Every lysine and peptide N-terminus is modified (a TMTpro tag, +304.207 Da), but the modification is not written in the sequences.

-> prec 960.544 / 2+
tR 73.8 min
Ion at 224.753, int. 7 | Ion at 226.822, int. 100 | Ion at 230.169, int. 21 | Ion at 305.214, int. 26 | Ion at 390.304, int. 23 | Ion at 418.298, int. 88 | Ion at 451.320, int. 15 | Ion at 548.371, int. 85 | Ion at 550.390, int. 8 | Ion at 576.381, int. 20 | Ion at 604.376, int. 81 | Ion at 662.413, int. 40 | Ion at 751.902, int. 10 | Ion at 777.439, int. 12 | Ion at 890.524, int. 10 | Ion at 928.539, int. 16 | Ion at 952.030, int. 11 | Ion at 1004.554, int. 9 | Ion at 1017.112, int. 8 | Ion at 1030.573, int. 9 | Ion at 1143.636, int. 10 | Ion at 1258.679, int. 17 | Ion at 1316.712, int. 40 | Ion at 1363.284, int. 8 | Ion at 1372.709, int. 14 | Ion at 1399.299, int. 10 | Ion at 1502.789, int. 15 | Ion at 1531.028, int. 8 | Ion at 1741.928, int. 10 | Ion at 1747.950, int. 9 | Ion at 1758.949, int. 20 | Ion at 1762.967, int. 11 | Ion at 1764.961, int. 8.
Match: LWPTNNLDNPK, high
Modified residues: only the fixed ones
Formula: C75[13C]14H140N18[15N]4O24
Theoretical neutral mass: 1919.0762 Da
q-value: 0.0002
Residues whose order the peaks leave open: P3-N5
Peaks accounted for: cleaved tag (305.214), a1 (390.304), b1 (418.298), y1 (451.320), y2 (548.371), a2 (576.381), b2 (604.376), y3 (662.413), y10++ (751.902), y4 (777.439), y5 (890.524), p-NH3++ (952.030), y6 (1004.554), b6 (1030.573), b7 (1143.636), b8 (1258.679), y9 (1316.712), b9 (1372.709), y10 (1502.789)

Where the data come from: Taxon: Bdellovibrio bacteriovorus HD100. Sample conditions: strain: HD100 and K-12 MG1655; material: cell pellet; genotype: wild type; medium: Ca/HEPES buffer. The proteins were cleaved with trypsin. Source instrument: Orbitrap Fusion Lumos.